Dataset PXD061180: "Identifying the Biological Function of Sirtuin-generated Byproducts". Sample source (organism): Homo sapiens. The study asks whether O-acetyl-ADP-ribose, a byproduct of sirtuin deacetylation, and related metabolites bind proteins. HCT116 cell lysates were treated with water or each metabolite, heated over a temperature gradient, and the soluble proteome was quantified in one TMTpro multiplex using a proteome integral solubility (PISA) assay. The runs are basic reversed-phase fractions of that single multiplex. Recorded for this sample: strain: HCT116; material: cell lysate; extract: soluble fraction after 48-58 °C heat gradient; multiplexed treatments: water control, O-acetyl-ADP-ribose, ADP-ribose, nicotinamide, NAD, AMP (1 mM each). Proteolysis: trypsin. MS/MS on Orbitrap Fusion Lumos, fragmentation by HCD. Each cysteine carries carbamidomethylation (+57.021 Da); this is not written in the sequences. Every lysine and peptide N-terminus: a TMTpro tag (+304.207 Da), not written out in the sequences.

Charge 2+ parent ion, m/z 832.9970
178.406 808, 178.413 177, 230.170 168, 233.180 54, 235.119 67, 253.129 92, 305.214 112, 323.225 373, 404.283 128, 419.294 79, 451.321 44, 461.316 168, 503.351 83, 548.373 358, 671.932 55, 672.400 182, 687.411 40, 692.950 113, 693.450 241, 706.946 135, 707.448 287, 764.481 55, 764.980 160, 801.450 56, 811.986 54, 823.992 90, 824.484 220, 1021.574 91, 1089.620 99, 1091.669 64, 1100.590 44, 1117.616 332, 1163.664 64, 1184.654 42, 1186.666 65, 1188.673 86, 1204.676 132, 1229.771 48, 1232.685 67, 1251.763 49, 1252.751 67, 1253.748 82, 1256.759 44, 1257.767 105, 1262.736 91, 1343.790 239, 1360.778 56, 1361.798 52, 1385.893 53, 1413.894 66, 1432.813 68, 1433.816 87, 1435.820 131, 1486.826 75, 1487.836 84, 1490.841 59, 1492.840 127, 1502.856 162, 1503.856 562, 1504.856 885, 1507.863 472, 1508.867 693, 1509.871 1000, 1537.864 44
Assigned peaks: 451.321 (y1+); 548.373 (y2+); 1204.676 (y8+); 461.316 (b1+); 687.411 (b3+); 1117.616 (b7+); 1089.620 (y7-H2O+); 1186.666 (y8-H2O+); 1100.590 (b7-NH3+); 823.992 (p-H2O++); 824.484 (p-NH3++); 305.214 (intact tag)
Suggested sequence: RPETISEPK, probability 90%
Calculated mass: 1663.9754 Da
Matched intensity: 16%
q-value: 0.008
Protein's organism: Homo sapiens